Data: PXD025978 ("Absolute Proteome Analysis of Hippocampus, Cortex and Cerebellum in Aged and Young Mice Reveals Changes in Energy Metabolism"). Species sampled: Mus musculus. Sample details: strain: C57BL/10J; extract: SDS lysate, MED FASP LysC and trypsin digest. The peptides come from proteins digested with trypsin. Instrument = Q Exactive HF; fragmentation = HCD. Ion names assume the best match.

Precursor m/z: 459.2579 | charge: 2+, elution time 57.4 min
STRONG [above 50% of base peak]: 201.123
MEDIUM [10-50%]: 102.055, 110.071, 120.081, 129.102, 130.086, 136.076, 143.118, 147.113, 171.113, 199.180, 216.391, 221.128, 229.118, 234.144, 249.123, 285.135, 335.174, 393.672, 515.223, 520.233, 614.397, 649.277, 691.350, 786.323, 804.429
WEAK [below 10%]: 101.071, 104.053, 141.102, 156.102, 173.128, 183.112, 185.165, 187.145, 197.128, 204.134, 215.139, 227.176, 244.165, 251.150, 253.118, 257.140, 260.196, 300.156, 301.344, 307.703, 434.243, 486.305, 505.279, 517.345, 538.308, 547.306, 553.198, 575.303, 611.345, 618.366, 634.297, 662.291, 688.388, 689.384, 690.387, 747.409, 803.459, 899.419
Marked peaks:
ion	m/z
y_1	147.113
y_3	335.174
y_4	434.243
y_5	505.279
y_6	618.366
y_7	747.409
y_8	804.429
b_2	171.113
b_3	300.156
y_1-H2O	129.102
y_1-NH3	130.086
a_2	143.118
imm(E)	102.055
imm(M)	104.053
Ranking:
  LGELAVGMK (prob. 0.85)
  LGENMILK (prob. 0.15)
Modifications: none; Chemical formula: C40H72N10O12S; Theoretical neutral mass: 916.5052 Da; Mass error: -4.3 ppm; Explained intensity: 27%; Bonds covered: 7 of 8; Protein: Zinc finger and BTB domain containing 16 (Zbtb16, Q3UQ17); Residues: 388-396; Precursor neutral mass: 916.501 Da; Stretches of unproven order: G7-M8